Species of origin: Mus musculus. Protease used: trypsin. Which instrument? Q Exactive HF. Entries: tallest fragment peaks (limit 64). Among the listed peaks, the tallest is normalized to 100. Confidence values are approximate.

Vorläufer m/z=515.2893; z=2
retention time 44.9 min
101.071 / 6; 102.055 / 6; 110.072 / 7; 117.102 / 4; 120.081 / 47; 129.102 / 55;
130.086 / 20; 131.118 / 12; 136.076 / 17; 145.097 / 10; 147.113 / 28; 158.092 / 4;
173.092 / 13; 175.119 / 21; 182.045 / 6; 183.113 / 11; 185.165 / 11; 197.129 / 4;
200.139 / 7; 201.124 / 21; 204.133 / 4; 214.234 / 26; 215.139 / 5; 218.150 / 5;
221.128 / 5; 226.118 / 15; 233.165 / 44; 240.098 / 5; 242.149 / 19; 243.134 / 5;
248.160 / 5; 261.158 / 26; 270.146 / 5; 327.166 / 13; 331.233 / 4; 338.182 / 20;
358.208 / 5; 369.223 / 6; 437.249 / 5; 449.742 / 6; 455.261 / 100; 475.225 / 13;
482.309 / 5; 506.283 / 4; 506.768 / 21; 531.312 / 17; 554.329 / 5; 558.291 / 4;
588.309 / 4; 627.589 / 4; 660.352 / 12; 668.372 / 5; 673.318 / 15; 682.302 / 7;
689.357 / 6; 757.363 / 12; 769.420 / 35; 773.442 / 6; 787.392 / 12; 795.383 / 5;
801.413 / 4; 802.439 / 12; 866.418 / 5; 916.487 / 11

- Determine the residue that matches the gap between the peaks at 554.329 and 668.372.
  The difference is 114.043, which corresponds to asparagine (N), residue mass 114.043.

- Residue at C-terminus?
  Lysine (K)

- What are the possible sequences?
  {"IFTNVPPNK": "secure"}

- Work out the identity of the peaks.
  120.081	Imm-F
129.102	y1-H2O
130.086	y1-NH3
147.113	y1
197.129	int(VP)
233.165	a2
261.158	b2
358.208	y3
437.249	y4-H2O
449.742	y8-H2O 2+
455.261	y4
506.283	precursor-H2O 2+
554.329	y5
558.291	b5-NH3
668.372	y6
769.420	b7
916.487	y8
Probable second peptide in the scan: QELEAELAK [z=2] - y2 218.150, y3 331.233, y5 531.312, y6 660.352, y7 773.442